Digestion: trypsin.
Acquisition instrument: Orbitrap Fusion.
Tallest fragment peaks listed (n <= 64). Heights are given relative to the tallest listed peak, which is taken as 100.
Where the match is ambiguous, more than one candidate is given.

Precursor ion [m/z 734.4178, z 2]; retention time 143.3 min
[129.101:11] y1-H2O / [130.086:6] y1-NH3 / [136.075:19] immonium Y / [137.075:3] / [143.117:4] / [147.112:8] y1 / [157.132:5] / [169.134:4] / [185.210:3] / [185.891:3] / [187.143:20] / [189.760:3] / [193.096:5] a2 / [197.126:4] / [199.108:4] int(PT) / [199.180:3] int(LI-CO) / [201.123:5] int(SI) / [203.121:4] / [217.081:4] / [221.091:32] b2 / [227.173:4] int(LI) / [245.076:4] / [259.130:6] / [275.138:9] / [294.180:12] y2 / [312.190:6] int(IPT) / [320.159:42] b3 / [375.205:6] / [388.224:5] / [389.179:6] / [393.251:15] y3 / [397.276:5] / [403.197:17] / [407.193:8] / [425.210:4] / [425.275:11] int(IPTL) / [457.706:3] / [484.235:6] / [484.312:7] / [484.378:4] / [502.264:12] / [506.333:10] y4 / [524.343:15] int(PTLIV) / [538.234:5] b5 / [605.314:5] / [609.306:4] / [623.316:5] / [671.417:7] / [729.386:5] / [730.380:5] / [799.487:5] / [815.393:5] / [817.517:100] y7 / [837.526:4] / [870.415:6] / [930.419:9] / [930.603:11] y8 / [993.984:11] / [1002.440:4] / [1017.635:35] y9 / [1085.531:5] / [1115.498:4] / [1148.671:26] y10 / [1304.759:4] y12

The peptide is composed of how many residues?
The peptide is 13 residues long.

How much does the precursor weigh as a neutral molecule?
Subtract 1.00728 from the m/z and multiply the result by 2: 1466.821 Da.

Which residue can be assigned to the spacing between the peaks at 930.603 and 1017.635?
Here the gap is 87.032, a match for serine (S) with its residue mass of 87.032.

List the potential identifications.
YGVMSIPTLIVFK
Match probability: 99%

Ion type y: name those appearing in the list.
y1, y2, y3, y4, y7, y8, y9, y10 and y12.

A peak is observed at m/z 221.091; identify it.
It is b2 at m/z 221.091: the first 2 residues (YG), charge 1+.

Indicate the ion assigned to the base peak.
What appears at m/z 817.517 is y7, namely the last 7 residues (PTLIVFK), charge 1+.